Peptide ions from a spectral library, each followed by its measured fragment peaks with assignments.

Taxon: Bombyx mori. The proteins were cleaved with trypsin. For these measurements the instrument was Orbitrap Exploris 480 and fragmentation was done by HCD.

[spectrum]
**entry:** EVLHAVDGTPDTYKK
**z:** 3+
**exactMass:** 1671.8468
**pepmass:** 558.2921
# ProductMz,Int.,annotation
170.060,132,
171.113,88,internal AV
175.119,196,
183.113,193,
185.092,154,internal PD-CO
185.165,127,
189.087,92,internal DT-CO
201.124,385,a2+
206.101,108,
209.105,146,internal HA
210.087,89,
213.087,189,internal PD
215.140,192,
217.082,239,internal DT
228.098,100,
229.119,137,b2+
232.142,93,
244.164,83,
251.121,265,
251.151,169,internal LH
254.117,90,
258.098,101,
275.126,302,
275.207,200,y2+
292.166,124,internal YK
296.125,82,internal TPD-H2O
302.184,164,
314.135,312,internal TPD
322.188,146,internal LHA
362.159,82,
367.198,128,y6-H2O++
376.203,726,y6++
387.187,118,
420.721,122,
429.728,88,
433.259,85,
438.274,115,y3+
449.201,106,
461.252,286,b4-H2O+
477.197,109,internal PDTY
479.263,169,b4+
532.290,343,b5-H2O+
536.283,85,
539.319,291,y4+
540.231,109,
550.301,283,b5+
605.291,142,internal PDTYK
623.309,116,
631.359,202,b6-H2O+
649.374,129,b6+
654.347,378,y5+
666.330,95,y12++
746.380,189,b7-H2O+
751.399,999,y6+
764.399,105,b7+
783.439,225,
803.407,177,b8-H2O+
821.415,232,b8+
835.418,141,y7-NH3+
836.419,262,
843.467,210,
886.445,109,
904.444,132,b9-H2O+
983.493,88,
Probability correct: 0.99

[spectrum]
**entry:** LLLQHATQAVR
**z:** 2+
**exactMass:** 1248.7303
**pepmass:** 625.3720
# ProductMz,Int.,annotation
130.086,452,
132.081,151,
133.043,164,
136.076,999,
147.113,709,
159.092,153,
160.076,136,
169.098,164,
173.092,145,
173.129,164,
175.119,629,y1+
178.087,780,
187.088,169,
199.181,567,a2+
200.140,131,
218.150,422,
227.176,596,b2+
232.112,815,
233.092,165,
234.109,261,
260.107,358,
260.140,390,
262.104,139,
263.139,612,
285.133,267,
288.135,186,
294.149,150,
320.124,366,
350.219,671,
391.718,330,y7++
395.187,126,
413.192,436,
446.744,143,y8-H2O++
447.240,153,y8-NH3++
497.287,218,
509.244,136,
512.285,233,y9++
517.780,297,
549.255,144,
552.258,180,
554.274,134,
574.337,265,y5+
580.757,306,
582.271,489,
602.768,131,
607.281,136,
608.317,129,
645.370,588,y6+
690.356,128,
702.341,183,
766.340,222,
782.429,860,y7+
819.385,129,
865.401,229,
874.433,169,
875.431,222,
876.440,228,
910.490,416,y8+
934.398,231,
987.509,165,
988.513,174,
989.524,302,
1023.574,347,y9+
1094.450,163,
Probability correct: 0.99

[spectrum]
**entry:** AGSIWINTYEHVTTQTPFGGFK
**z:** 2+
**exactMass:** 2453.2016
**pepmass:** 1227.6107
# ProductMz,Int.,annotation
198.087,70,b3-H2O+
216.098,224,b3+
243.109,85,
272.176,133,internal IW-CO
283.177,193,
288.203,167,
294.182,111,y2+
300.171,151,internal IW
301.188,226,a4+
311.172,303,b4-H2O+
329.183,262,b4+
351.204,135,y3+
359.171,78,internal PFGG
406.173,87,
408.225,326,y4+
414.213,59,internal WIN
469.258,64,
470.243,96,
478.246,80,
487.267,258,a5+
497.252,268,b5-H2O+
506.241,63,internal PFGGF
515.262,415,b5+
555.293,83,y5+
600.357,68,
610.337,94,b6-H2O+
628.349,152,b6+
652.347,999,y6+
744.331,76,
753.394,336,y7+
857.415,64,
864.433,67,y8-NH3+
881.455,96,y8+
887.486,74,
913.941,81,y16++
970.482,84,y17++
982.500,206,y9+
1043.493,65,
1063.530,112,y18++
1083.549,527,y10+
1175.540,70,
1182.619,262,y11+
1210.603,68,
1219.101,124,precursor-NH3++
1244.613,67,a11+
1272.604,176,b11+
1319.677,343,y12+
1371.677,165,b12+
1448.722,219,y13+
1472.726,65,b13+
1594.761,86,y14-NH3+
1611.787,202,y14+
1701.842,71,b15+
1702.816,77,
1712.841,169,y15+
1714.799,67,
1784.877,92,b16-H2O+
1785.854,92,b16-NH3+
1802.885,83,b16+
1809.856,121,y16-NH3+
1826.878,383,y16+
1939.960,156,y17+
2126.146,82,
2127.040,96,
Probability correct: 0.99

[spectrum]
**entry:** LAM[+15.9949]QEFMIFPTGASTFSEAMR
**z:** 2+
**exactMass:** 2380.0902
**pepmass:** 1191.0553
# ProductMz,Int.,annotation
165.070,31,
175.119,70,y1+
185.128,29,b2+
219.080,29,internal AM[+15.9949]
258.111,46,internal QE
276.101,113,internal M[+15.9949]Q
279.129,26,
332.163,70,b3+
347.138,53,internal AM[+15.9949]Q
349.191,47,
377.198,71,y3+
387.098,219,
405.134,65,
460.224,58,b4+
472.187,75,
476.180,58,internal AM[+15.9949]QE
500.182,169,
519.188,29,
525.269,28,b5-CH4SO+
552.213,55,internal M[+15.9949]QEF
561.270,25,a5+
572.250,38,
589.266,100,b5+
593.268,43,y5+
613.265,77,
623.251,35,
627.288,34,
632.277,33,
667.325,43,
672.340,37,b6-CH4SO+
683.252,27,
691.314,34,
719.316,29,b6-NH3+
736.337,98,b6+
740.342,37,y6+
754.289,37,
774.349,25,
782.350,51,
803.377,45,b7-CH4SO+
839.384,27,a7+
841.389,26,y7+
849.397,27,
850.361,30,
867.377,125,b7+
916.471,29,
928.423,61,y8+
980.467,53,b8+
999.459,32,y9+
1056.482,73,y10+
1057.460,33,
1139.510,25,y11-H2O+
1157.530,43,y11+
1236.565,47,y12-H2O+
1237.565,47,y12-NH3+
1254.581,999,y12+
1325.567,32,
1382.595,95,
1383.622,56,
1401.652,741,y13+
1514.735,233,y14+
1645.783,180,y15+
1770.744,50,
1792.852,146,y16+
1921.882,51,y17+
Probability correct: 0.99